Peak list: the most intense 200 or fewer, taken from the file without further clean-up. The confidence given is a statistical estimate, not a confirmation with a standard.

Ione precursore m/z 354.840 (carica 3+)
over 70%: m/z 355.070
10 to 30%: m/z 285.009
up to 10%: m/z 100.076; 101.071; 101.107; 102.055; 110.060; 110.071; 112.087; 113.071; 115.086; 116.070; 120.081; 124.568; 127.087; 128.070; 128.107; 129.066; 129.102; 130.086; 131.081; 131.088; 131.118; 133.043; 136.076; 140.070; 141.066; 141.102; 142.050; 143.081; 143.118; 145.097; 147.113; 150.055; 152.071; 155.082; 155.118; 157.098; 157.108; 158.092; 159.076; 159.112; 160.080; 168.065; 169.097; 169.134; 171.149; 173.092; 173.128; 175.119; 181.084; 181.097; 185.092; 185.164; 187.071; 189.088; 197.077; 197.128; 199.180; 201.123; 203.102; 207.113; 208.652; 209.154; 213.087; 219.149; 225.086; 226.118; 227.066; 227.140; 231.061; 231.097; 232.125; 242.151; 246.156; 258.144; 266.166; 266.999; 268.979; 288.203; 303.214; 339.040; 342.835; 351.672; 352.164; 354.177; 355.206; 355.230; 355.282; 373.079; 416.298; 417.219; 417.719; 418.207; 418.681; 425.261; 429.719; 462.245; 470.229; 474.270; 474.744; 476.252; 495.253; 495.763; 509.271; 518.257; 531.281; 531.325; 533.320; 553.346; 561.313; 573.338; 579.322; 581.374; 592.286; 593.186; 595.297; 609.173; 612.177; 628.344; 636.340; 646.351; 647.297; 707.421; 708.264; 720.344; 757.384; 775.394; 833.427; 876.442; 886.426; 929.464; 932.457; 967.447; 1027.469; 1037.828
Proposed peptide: DATEDDLRK
How sure: confident
Elemental formula: C42H71N13O19; Monoisotopic mass: 1061.4989 Da; Share of listed intensity explained: 19%; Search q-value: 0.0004; Neutral mass: 1061.498 Da
What each peak is:
101.107 → imm(K)
102.055 → imm(E)
112.087 → imm(R-NH3)
129.102 → y1-H2O
130.086 → y1-NH3
131.088 → y1-NH3 M+1
147.113 → y1
159.076 → a2
160.080 → a2 M+1
187.071 → b2
208.652 → y3++
209.154 → y3++ M+1
266.166 → y4++
303.214 → y2
416.298 → y3
429.719 → y7-H2O++
531.325 → y4
628.344 → y5-H2O
646.351 → y5
757.384 → y6-H2O
775.394 → y6
876.442 → y7
929.464 → y8-H2O

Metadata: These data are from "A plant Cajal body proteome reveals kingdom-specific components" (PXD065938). The biological source of the sample is Nicotiana benthamiana. Conditions of this sample: material: leaf nuclear fractions and isolated Cajal bodies; extract: fluorescence-activated sorted nuclei and particles, crosslink reversed; method: label-free, Orbitrap Exploris 480, top20 HCD; pooled peak list. The enzyme used for digestion was trypsin. These are deconvoluted peaks, so an ion of higher charge, the precursor included, can appear at its 1+ m/z.